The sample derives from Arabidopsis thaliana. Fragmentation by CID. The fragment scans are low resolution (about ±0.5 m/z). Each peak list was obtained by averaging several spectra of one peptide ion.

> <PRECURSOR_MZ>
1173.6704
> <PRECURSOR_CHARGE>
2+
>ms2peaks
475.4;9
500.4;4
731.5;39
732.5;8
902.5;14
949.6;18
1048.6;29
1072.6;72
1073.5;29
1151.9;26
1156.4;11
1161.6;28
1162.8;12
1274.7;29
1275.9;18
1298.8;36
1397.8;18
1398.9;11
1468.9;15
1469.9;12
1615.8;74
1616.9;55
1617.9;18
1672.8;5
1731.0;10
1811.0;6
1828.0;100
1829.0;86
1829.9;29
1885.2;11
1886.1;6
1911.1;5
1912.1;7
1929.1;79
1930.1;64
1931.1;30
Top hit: (itraq8)-ITPDFAVLLGLQQSLSPSR
Estimated confidence: 99%
Modified residues: an iTRAQ 8-plex tag on the N-terminus | Elemental formula: C99[13C]7H176N27[15N]O31 | Monoisotopic mass: 2345.3262 Da | Intensity explained: 86% | Bonds covered: 10 of 18 | Taxon: Arabidopsis thaliana
Annotated peaks: 1828.0: y17, 1829.0: y17 iso1, 1929.1: y18, 1615.8: y15, 1072.6: y10, 1930.1: y18 iso1, 1616.9: y15 iso1, 731.5: b4, 1298.8: y12, 1073.5: y10 iso1, 1048.6: b7, 1274.7: b9, 1161.6: b8, 1275.9: b9 iso1, 949.6: b6, 1397.8: y13, 1468.9: y14, 902.5: y8, 1162.8: b8 iso1, 1469.9: y14 iso1, 1398.9: y13 iso1, 1731.0: y16, 732.5: b4 iso1, 1912.1: y18-NH3, 1811.0: y17-NH3, 1911.1: y18-H2O